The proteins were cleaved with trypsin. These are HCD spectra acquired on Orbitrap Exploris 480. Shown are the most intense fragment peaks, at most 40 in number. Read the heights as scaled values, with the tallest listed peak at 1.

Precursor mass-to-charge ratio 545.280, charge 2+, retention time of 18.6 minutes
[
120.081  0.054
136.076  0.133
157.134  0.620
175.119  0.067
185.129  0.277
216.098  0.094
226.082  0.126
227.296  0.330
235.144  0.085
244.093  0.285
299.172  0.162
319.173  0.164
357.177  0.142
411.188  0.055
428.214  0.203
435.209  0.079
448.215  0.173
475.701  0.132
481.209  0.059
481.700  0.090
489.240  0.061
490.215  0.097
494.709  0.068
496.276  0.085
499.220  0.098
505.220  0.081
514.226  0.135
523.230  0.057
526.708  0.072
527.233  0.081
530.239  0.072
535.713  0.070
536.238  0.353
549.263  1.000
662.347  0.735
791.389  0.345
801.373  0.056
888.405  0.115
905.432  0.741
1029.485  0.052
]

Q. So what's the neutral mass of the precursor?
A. Neutral mass = 2 × (m/z − 1.00728) = 1088.545 Da.

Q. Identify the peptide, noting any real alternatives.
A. ALNEITESGR
Match confidence: very strong

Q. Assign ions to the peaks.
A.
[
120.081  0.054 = ?
136.076  0.133 = ?
157.134  0.620 = a2
175.119  0.067 = y1
185.129  0.277 = b2
216.098  0.094 = int. NE-CO
226.082  0.126 = int. NE-H2O
227.296  0.330 = ?
235.144  0.085 = ?
244.093  0.285 = int. NE
299.172  0.162 = b3
319.173  0.164 = y3
357.177  0.142 = int. LNE
411.188  0.055 = b4-NH3
428.214  0.203 = b4
435.209  0.079 = ?
448.215  0.173 = y4
475.701  0.132 = ?
481.209  0.059 = ?
481.700  0.090 = ?
489.240  0.061 = ?
490.215  0.097 = ?
494.709  0.068 = ?
496.276  0.085 = ?
499.220  0.098 = ?
505.220  0.081 = ?
514.226  0.135 = ?
523.230  0.057 = ?
526.708  0.072 = ?
527.233  0.081 = ?
530.239  0.072 = ?
535.713  0.070 = ?
536.238  0.353 = ?
549.263  1.000 = y5
662.347  0.735 = y6
791.389  0.345 = y7
801.373  0.056 = ?
888.405  0.115 = y8-NH3
905.432  0.741 = y8
1029.485  0.052 = ?
]

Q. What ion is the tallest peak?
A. The ion observed at m/z 549.263 is y5. It represents the last 5 residues (TESGR), charge 1+.

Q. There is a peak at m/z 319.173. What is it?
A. That's y3 at m/z 319.173, in other words the last 3 residues (SGR), charge 1+.

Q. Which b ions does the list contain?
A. b2, b3 and b4.

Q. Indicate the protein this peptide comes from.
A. Integrin beta-2 (ITGB2, P05107), residues 156 to 165.